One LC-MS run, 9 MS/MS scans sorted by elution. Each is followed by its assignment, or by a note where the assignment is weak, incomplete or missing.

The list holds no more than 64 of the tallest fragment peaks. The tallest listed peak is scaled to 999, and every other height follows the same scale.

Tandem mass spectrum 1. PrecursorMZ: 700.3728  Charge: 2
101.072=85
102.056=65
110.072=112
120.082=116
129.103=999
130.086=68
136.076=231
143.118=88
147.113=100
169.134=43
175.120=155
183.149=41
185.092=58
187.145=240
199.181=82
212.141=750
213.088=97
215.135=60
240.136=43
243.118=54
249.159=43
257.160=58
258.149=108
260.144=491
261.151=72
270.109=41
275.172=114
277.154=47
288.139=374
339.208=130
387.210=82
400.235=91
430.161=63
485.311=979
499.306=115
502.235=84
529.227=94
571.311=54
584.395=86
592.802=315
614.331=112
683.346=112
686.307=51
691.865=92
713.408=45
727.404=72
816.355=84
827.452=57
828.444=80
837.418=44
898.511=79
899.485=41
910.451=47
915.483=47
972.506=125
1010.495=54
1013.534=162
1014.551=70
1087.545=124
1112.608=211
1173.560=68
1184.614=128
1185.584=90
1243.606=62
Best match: (cam)-VMVDANEVPIQK
How sure: about even
Alternatives: VM(cam)VDANEVPIQK, less likely
Assignments (first sequence): 101.072 -> immonium Q, 102.056 -> immonium E, 129.103 -> a1, 130.086 -> y1-NH3, 147.113 -> y1, 257.160 -> y2-H2O, 258.149 -> y2-NH3, 260.144 -> a2, 275.172 -> y2, 288.139 -> b2, 387.210 -> b3, 430.161 -> DANE internal, 485.311 -> y4, 502.235 -> b4, 691.865 -> precursor-NH3²⁺, 713.408 -> y6, 816.355 -> b7, 827.452 -> y7, 898.511 -> y8, 1013.534 -> y9, 1112.608 -> y10

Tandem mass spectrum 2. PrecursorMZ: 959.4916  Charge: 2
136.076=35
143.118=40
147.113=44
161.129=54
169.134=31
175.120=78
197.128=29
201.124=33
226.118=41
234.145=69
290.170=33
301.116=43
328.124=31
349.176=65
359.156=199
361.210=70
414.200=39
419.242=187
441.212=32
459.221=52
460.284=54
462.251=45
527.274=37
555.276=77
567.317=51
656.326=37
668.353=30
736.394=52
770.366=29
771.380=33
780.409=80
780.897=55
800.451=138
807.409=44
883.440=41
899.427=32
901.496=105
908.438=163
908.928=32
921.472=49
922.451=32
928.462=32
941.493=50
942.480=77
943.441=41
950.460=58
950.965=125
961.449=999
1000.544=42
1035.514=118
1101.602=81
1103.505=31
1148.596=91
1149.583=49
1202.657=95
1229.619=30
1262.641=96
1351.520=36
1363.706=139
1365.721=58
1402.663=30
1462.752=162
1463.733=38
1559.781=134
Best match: KDDPVTNLNNAFEVAE(me)K
How sure: about even
Alternatives: KDDPVTNLNNAFEVAEK(me), less likely
Assignments (first sequence): 147.113 -> y1, 226.118 -> b2-H2O, 290.170 -> y2, 359.156 -> b3, 361.210 -> y3, 460.284 -> y4, 555.276 -> b5, 656.326 -> b6, 736.394 -> y6, 770.366 -> b7, 780.409 -> y14²⁺, 807.409 -> y7, 883.440 -> b8, 921.472 -> y8, 950.460 -> precursor-H2O²⁺, 950.965 -> precursor-NH3²⁺, 1035.514 -> y9, 1148.596 -> y10, 1262.641 -> y11, 1363.706 -> y12, 1462.752 -> y13, 1559.781 -> y14

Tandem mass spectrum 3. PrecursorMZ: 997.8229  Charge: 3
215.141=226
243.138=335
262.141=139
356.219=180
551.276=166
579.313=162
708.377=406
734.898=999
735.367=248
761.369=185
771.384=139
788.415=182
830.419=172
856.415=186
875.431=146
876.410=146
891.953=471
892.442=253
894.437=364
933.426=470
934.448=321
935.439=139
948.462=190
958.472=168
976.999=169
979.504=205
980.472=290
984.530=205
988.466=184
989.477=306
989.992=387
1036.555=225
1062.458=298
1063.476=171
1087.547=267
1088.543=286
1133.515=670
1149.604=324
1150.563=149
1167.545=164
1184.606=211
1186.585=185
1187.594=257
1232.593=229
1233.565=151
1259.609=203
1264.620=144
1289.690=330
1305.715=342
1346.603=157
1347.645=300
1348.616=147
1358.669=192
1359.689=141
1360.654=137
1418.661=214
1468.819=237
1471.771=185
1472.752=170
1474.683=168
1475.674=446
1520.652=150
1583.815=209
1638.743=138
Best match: KTFPTVNPSTGEVIC(cam)QVAEGDKEDVDK(fo)
How sure: less likely
Alternatives: none found
Assignments: 761.369 -> y6, 788.415 -> b7, 876.410 -> y7, 933.426 -> y8, 1062.458 -> y9, 1133.515 -> y10, 1259.609 -> b12, 1358.669 -> b13, 1471.771 -> b14, 1520.652 -> y13

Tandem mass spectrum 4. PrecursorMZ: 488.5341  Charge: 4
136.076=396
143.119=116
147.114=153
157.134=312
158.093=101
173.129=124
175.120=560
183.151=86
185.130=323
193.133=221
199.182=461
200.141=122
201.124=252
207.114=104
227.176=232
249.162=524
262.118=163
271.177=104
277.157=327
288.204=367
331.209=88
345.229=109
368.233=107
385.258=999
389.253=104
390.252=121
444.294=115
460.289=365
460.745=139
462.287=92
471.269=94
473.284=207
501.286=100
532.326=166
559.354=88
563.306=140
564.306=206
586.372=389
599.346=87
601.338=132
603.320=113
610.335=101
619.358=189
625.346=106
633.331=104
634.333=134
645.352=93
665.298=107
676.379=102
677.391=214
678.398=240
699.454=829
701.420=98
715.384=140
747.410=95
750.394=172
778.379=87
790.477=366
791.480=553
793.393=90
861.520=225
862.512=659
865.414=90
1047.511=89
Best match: IIKPC(cam)NH(cam)VLSLSFPIR
How sure: about even
Alternatives: (cam)-IIKPC(cam)NHVLSLSFPIR, less likely
Assignments (first sequence): 158.093 -> y1-NH3, 175.120 -> y1, 193.133 -> y3²⁺, 199.182 -> a2, 227.176 -> b2, 271.177 -> y2-NH3, 288.204 -> y2, 368.233 -> y3-NH3, 385.258 -> y3, 460.745 -> b7²⁺, 532.326 -> y4, 610.335 -> b10²⁺, 619.358 -> y5, 750.394 -> y12²⁺

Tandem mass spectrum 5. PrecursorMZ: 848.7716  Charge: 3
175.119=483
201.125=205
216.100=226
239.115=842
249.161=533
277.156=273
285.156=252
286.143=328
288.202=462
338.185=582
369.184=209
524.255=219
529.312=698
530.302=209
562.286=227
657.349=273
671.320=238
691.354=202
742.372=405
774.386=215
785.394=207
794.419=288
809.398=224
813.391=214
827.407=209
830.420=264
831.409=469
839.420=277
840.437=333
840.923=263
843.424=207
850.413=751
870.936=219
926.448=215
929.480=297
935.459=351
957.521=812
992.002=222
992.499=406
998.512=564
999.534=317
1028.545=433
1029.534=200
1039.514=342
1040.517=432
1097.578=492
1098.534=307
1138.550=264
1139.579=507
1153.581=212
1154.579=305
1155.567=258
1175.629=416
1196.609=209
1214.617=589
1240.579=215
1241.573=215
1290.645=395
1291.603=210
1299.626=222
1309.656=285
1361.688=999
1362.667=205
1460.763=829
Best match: LYEK(fo)LEEETGQVVGFHQPGSIR
How sure: less likely
Alternatives: none found
Assignments: 175.119 -> y1, 249.161 -> a2, 277.156 -> b2, 285.156 -> GQV internal, 288.202 -> y2, 338.185 -> b5²⁺, 529.312 -> y5, 562.286 -> b4, 657.349 -> b5-H2O, 794.419 -> y7, 870.936 -> y16²⁺, 926.448 -> y17-H2O²⁺, 935.459 -> y17²⁺, 992.002 -> y18²⁺, 992.499 -> y18²⁺ isotope, 998.512 -> y9, 1097.578 -> y10

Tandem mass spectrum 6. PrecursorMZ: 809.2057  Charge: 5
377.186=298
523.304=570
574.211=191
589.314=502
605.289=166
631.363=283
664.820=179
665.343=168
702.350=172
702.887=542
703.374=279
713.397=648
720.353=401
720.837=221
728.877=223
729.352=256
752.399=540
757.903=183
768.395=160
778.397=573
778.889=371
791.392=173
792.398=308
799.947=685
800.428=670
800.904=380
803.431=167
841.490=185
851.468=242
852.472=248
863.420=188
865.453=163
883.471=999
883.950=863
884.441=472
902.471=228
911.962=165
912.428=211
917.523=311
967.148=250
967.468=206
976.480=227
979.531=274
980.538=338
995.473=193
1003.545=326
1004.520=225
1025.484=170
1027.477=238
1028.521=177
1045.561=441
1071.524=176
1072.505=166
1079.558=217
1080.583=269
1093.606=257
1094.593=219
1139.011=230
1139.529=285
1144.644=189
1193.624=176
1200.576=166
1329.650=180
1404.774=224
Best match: VYNLDFNPPH(cam)VHGIDDVTGEPLVQQEDDKPEAVAAR
How sure: less likely
Alternatives: VYNLDFNPPHVH(cam)GIDDVTGEPLVQQEDDKPEAVAAR, less likely
Assignments (first sequence): 377.186 -> b3, 589.314 -> y16³⁺, 605.289 -> b5, 664.820 -> y12²⁺, 713.397 -> y7, 720.353 -> y13-NH3²⁺, 778.397 -> y14²⁺, 841.490 -> y8, 883.471 -> y16²⁺, 967.468 -> y18-H2O²⁺, 976.480 -> y18²⁺, 995.473 -> b17²⁺, 1071.524 -> y10, 1139.011 -> b20²⁺, 1200.576 -> y11

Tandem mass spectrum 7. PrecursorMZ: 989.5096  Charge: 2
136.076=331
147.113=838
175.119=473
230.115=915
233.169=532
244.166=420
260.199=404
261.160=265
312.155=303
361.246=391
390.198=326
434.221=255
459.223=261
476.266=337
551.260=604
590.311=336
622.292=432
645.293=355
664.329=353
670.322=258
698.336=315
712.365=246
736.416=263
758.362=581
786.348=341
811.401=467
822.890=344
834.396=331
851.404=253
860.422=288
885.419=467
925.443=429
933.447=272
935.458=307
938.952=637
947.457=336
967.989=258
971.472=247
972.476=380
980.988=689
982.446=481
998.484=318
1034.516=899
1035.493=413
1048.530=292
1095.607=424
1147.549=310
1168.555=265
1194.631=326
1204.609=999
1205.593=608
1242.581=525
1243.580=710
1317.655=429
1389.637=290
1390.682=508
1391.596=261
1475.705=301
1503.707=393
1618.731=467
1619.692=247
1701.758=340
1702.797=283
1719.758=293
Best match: LNEH(cam)FLNTTDFLDTIK
How sure: about even
Alternatives: (cam)-LNEHFLNTTDFLDTIK, less likely; LNE(cam)HFLNTTDFLDTIK, less likely
Assignments (first sequence): 147.113 -> y1, 260.199 -> y2, 361.246 -> y3, 476.266 -> y4, 551.260 -> b4, 698.336 -> b5, 736.416 -> y6, 811.401 -> b6, 851.404 -> b14-NH3²⁺, 925.443 -> b7, 935.458 -> y8-NH3, 980.988 -> precursor-NH3²⁺, 1242.581 -> b10, 1243.580 -> b10 isotope, 1389.637 -> b11, 1701.758 -> b14-NH3

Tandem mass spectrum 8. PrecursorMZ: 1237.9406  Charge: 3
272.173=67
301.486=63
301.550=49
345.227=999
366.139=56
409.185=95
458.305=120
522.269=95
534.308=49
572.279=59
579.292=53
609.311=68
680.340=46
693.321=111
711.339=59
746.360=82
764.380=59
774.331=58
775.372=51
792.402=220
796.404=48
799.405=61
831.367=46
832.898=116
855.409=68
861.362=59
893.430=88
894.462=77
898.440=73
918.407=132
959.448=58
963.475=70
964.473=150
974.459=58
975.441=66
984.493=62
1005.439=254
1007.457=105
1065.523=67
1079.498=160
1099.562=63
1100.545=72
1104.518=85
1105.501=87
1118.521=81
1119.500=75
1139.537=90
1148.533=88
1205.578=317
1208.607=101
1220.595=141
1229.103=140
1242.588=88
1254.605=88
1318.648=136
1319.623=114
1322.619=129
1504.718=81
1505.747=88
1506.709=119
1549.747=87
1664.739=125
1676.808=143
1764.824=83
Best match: HVGDLGNVTADKDGVADVSIEDSVISLSGDHC(triox)IIGR
How sure: highly likely
Alternatives: none found
Modifications: trioxidation on C32
Calculated monoisotopic mass: 3710.7694 Da
Mass error: +8.2 ppm
Assignments: 345.227 -> y3, 409.185 -> b4, 458.305 -> y4, 522.269 -> b5, 579.292 -> b6, 609.311 -> y5, 693.321 -> b7, 746.360 -> y6, 775.372 -> b16²⁺, 792.402 -> b8, 832.898 -> b17²⁺, 893.430 -> b9, 918.407 -> y8, 964.473 -> b10, 1005.439 -> y9, 1079.498 -> b11, 1104.518 -> b22²⁺, 1118.521 -> y10, 1139.537 -> b23-NH3²⁺, 1205.578 -> y11, 1318.648 -> y12, 1322.619 -> b13, 1504.718 -> y14, 1549.747 -> b16

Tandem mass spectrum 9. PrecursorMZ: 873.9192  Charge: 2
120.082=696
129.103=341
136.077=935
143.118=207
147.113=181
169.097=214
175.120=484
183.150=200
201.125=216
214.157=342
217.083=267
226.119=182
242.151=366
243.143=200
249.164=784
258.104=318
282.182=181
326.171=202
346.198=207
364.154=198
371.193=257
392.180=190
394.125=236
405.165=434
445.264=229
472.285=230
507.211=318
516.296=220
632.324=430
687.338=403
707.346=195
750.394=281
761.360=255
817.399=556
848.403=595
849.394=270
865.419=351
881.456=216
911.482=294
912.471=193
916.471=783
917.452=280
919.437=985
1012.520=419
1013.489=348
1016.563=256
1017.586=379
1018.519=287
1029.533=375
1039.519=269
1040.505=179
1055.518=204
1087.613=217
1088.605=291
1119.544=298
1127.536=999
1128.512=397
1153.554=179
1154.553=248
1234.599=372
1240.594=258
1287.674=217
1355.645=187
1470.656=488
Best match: LYDDIDFDIEE(me)FAK
How sure: about even
Alternatives: LYDDIDFDIE(me)EFAK, about even
Assignments (first sequence): 120.082 -> immonium F, 129.103 -> y1-H2O, 136.077 -> immonium Y, 147.113 -> y1, 201.125 -> y2-NH3, 249.164 -> a2, 392.180 -> b3, 394.125 -> YDD internal, 507.211 -> b4, 750.394 -> y6, 848.403 -> y7-NH3, 865.419 -> y7, 1127.536 -> y9, 1240.594 -> y10, 1355.645 -> y11, 1470.656 -> y12

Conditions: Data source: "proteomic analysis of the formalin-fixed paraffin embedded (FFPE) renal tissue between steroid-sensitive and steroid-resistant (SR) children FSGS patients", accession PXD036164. This sample is of Homo sapiens origin. Recorded for this sample: material: kidney biopsy, formalin-fixed paraffin-embedded; clinical group: focal segmental glomerulosclerosis (children). The peptides come from proteins digested with trypsin. Mass spectrometer Q Exactive HF, fragmentation HCD.